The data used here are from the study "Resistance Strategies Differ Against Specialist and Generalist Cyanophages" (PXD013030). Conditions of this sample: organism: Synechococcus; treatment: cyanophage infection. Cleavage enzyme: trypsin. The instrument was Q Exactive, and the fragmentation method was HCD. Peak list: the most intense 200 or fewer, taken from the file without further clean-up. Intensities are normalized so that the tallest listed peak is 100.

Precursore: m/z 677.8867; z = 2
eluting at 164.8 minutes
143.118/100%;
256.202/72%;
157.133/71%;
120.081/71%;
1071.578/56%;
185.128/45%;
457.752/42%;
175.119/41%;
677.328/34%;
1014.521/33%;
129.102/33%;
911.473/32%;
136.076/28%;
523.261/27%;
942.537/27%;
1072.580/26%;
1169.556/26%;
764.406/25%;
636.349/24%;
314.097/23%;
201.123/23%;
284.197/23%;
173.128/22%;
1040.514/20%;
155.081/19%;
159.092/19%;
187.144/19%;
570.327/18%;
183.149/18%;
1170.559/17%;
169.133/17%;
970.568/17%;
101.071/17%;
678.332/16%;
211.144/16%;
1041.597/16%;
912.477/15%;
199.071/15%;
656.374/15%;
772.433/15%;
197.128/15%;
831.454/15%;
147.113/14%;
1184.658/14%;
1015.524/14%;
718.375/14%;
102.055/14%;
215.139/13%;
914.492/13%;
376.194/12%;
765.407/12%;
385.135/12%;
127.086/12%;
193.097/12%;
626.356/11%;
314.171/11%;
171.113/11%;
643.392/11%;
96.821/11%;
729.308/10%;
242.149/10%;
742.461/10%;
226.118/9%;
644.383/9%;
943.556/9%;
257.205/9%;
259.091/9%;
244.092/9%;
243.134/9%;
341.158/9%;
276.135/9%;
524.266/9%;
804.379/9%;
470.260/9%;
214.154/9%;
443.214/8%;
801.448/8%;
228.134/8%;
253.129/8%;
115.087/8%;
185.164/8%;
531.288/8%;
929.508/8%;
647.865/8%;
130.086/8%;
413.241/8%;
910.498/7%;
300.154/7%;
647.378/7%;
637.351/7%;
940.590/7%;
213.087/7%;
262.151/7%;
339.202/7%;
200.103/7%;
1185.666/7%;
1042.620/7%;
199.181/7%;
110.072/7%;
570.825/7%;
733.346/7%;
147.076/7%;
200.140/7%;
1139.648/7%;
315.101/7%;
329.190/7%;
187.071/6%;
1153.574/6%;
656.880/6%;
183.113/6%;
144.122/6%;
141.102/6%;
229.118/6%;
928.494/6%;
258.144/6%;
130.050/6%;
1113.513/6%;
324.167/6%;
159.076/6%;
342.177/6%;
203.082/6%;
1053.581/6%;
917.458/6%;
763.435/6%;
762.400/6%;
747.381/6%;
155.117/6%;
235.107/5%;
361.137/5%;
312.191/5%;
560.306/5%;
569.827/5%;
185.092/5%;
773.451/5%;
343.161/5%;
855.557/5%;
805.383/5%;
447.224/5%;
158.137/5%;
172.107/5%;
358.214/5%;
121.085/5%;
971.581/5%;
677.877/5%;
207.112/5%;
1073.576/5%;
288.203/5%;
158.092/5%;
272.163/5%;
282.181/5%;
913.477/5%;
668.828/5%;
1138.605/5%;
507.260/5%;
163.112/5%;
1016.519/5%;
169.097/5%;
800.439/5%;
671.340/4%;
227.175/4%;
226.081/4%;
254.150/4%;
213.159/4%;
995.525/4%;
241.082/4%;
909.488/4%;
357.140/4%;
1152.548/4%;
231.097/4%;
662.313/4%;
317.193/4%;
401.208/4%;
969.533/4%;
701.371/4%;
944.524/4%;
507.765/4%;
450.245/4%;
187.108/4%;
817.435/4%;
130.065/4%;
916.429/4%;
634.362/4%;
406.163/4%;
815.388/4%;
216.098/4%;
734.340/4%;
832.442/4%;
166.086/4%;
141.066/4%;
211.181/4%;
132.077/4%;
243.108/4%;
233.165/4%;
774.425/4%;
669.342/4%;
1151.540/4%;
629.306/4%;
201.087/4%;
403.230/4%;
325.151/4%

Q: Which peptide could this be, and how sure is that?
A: (cam)-ILEGLQLQLDR
Est. probability: 0.85
Competing matches: something unlisted [0.15]

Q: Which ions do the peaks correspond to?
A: 143.118 a1, 256.202 a2, 1071.578 y9, 175.119 y1, 942.537 y8, 1072.580 y9 M+1, 284.197 b2, 101.071 imm(Q), 772.433 y6, 1184.658 y10, 102.055 imm(E), 626.356 y5-H2O, 171.113 b1, 257.205 a2 M+1, 470.260 b4, 531.288 y4, 413.241 b3, 300.154 int LEG, 1185.666 y10 M+1, 144.122 a1 M+1, 1073.576 y9 M+2, 158.092 y1-NH3, 403.230 y3